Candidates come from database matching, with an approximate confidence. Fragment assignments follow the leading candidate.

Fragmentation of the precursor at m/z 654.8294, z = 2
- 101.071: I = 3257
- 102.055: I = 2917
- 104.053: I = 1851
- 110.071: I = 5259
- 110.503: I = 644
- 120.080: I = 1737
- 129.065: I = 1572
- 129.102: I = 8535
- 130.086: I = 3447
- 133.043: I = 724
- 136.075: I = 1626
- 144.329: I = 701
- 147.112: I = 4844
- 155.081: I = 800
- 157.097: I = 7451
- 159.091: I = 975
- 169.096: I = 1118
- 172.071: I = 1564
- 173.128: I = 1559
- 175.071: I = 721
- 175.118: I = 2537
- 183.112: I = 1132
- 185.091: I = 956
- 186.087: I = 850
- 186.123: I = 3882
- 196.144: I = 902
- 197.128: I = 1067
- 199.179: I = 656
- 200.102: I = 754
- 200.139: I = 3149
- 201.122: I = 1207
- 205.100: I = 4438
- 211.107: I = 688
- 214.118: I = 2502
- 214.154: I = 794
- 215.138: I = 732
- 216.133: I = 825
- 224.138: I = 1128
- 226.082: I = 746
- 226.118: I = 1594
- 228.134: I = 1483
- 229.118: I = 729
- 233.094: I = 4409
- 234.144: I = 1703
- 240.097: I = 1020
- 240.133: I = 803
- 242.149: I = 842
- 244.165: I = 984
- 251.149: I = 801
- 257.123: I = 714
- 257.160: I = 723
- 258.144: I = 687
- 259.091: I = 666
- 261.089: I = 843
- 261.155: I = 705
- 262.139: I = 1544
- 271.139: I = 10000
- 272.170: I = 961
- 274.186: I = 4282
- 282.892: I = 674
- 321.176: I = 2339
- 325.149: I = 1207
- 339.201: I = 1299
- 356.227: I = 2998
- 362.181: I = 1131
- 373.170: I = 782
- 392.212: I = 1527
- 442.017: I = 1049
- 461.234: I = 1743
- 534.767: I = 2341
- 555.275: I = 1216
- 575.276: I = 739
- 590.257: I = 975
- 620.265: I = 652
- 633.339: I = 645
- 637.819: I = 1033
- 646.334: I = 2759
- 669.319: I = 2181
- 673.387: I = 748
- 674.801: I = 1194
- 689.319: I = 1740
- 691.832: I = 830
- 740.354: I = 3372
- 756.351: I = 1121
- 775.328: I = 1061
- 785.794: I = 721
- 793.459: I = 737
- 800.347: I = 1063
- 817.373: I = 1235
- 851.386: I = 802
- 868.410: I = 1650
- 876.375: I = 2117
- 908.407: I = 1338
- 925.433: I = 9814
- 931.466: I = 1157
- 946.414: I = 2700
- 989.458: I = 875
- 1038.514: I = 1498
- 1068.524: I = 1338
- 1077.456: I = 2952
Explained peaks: y1 +K (147.11), y2 +S (234.14), y3 +S (321.18), y4 +A (392.21), y5 +Y (555.28), y6 +N (669.32), y7 +A (740.35), y8 +Q (868.41), y9 +G (925.43), y10 +I (1038.51), b2 +VG (157.10), b3 +N (271.14), y1-NH3 (130.09), y2-H2O (216.13), y8-NH3 (851.39), y9-NH3 (908.41), a2 (129.10), GQA internal (257.12), Q immonium (101.07), Y immonium (136.08)
Peptide matches:
- VGNIGQANYASSK: secure, 99%
Modified residues: none; Calculated mass: 1307.6470 Da; Organism: Sparus aurata; Residues whose order the peaks leave open: V1-G2

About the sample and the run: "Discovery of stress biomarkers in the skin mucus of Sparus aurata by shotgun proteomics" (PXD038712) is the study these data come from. The sample derives from Sparus aurata. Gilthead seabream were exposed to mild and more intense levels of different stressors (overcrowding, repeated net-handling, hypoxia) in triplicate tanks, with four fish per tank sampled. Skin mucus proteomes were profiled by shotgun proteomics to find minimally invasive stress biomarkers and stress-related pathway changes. Recorded for this sample: material: skin mucus; treatment: hypoxia. Protease: trypsin. Which instrument? Q Exactive.